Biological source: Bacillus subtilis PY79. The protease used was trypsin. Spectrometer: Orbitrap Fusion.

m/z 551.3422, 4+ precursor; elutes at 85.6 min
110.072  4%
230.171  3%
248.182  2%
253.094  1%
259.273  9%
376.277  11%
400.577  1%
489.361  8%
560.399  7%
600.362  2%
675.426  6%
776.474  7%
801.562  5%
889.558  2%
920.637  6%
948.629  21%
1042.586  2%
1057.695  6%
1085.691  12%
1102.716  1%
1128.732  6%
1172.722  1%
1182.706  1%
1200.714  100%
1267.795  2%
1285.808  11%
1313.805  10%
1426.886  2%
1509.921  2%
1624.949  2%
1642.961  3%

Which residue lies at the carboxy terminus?
It is lysine (K).

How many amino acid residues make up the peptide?
13 residues.

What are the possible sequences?
(+229.16)-K(+229.16)LTFHDILTDALK(+229.16)
Confidence: 99%

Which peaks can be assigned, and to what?
110.072 -> H immonium, 230.171 -> whole tag, 253.094 -> internal HD, 376.277 -> y(1), 489.361 -> y(2), 560.399 -> y(3), 675.426 -> y(4), 776.474 -> y(5), 801.562 -> b(3), 889.558 -> y(6), 920.637 -> a(4), 948.629 -> b(4), 1057.695 -> a(5), 1085.691 -> b(5), 1172.722 -> a(6), 1182.706 -> b(6)-18, 1200.714 -> b(6), 1285.808 -> a(7), 1313.805 -> b(7), 1426.886 -> b(8), 1509.921 -> b(9)-18, 1624.949 -> b(10)-18, 1642.961 -> b(10)

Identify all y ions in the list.
y1, y2, y3, y4, y5 and y6.

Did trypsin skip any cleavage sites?
1; cleavage was missed after K1.